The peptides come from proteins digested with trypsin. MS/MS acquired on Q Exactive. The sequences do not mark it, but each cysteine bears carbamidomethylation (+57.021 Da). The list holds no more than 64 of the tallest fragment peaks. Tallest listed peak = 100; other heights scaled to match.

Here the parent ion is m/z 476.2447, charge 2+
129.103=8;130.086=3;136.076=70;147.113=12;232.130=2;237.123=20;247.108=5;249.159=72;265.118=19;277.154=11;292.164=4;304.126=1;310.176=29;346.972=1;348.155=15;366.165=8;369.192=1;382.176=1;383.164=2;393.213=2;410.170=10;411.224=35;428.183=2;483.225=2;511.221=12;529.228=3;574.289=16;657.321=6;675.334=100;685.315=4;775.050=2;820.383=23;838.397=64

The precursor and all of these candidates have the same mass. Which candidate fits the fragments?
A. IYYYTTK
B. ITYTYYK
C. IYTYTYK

The peptide is IYTYTYK (C).

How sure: 0.99
Peak labels:
ion	m/z
y1-18	129.103
y1-17	130.086
Y immonium	136.076
y1	147.113
internal-YT-28	237.123
internal-YT-18	247.108
a2	249.159
internal-YT	265.118
b2	277.154
y2-18	292.164
y2	310.176
internal-TYT-18	348.155
internal-TYT	366.165
y3-18	393.213
internal-YTY-18	410.170
y3	411.224
internal-YTY	428.183
internal-YTYT	529.228
y4	574.289
y5-18	657.321
y5	675.334
y6-18	820.383
y6	838.397